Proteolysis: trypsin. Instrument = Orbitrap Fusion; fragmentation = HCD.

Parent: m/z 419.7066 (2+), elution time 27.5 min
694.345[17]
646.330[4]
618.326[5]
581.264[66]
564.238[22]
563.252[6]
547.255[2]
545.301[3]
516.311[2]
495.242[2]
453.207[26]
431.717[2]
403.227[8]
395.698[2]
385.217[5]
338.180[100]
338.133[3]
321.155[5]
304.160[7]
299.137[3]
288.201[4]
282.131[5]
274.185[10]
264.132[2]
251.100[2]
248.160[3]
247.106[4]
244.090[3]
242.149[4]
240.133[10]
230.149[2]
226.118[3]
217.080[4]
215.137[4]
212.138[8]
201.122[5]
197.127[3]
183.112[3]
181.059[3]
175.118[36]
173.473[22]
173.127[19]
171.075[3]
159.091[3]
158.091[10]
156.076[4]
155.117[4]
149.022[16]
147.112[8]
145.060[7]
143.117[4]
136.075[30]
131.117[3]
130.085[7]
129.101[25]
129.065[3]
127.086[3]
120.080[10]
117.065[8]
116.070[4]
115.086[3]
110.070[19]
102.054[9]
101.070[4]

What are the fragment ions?
175.118 (y1+ +R), 338.180 (y2+ +Y), 453.207 (y3+ +D), 581.264 (y4+ +Q), 694.345 (y5+ +I), 145.060 (b2+ +GS), 158.091 (y1-NH3+), 321.155 (y2-NH3+), 563.252 (y4-H2O+), 564.238 (y4-NH3+), 282.131 (y4-H2O++), 240.133 (b3-H2O+), 117.065 (a2+), 230.149 (a3+), 173.127 (internal-SI-CO), 183.112 (internal-SI-H2O), 201.122 (internal-SI), 242.149 (internal-IQ), 244.090 (internal-QD), 101.070 (immonium Q), 136.075 (immonium Y)

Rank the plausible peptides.
GSIQDYR - 95%

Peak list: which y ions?
y1, y2, y3, y4 and y5.